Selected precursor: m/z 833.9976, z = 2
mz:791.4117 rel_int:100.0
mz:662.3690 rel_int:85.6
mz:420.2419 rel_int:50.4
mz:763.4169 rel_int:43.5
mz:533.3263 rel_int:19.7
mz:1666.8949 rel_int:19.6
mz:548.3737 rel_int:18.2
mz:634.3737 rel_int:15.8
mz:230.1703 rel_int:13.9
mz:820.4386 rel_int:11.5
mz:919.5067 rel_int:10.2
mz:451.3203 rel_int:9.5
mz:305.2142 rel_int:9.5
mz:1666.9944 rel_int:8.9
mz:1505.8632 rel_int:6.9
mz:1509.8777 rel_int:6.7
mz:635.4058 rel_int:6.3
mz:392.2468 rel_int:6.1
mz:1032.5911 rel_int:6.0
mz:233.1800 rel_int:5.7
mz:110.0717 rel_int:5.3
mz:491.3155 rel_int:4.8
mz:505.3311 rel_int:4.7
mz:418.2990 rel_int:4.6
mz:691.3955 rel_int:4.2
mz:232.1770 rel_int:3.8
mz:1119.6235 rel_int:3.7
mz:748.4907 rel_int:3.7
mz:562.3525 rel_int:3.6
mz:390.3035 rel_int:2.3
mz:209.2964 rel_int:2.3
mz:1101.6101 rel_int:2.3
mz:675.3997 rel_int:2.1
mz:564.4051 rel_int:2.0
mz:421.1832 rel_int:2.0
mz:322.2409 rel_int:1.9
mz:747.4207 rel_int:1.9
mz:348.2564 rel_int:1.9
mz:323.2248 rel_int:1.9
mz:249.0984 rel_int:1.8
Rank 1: (+304.21)-SVAEEVLSPK(+304.21), high, 99%
Formula: C62[13C]14H129N13[15N]4O23 | Bonds covered: 9 of 9 | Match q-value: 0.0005 | Protein: Titin (TTN, Q8WZ42) | Residues: 3911-3920 | Taxon: Homo sapiens | Measured neutral mass: 1665.981 Da | Specificity: one end was not made by the enzyme | Order not shown by the fragments: none
Labelled peaks:
mz,ion
451.32,y1
548.37,y2
635.41,y3
748.49,y4
392.25,b1
491.32,b2
562.35,b3
691.40,b4
820.44,b5
919.51,b6
1032.59,b7
1119.62,b8
1101.61,b8-H2O
1666.99,p
305.21,whole tag

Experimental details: The sample was sourced from Homo sapiens. Digested with trypsin. Spectrometer: Q Exactive HF-X. Multiply charged fragments may be listed at their singly charged m/z, since the data were charge-deconvoluted.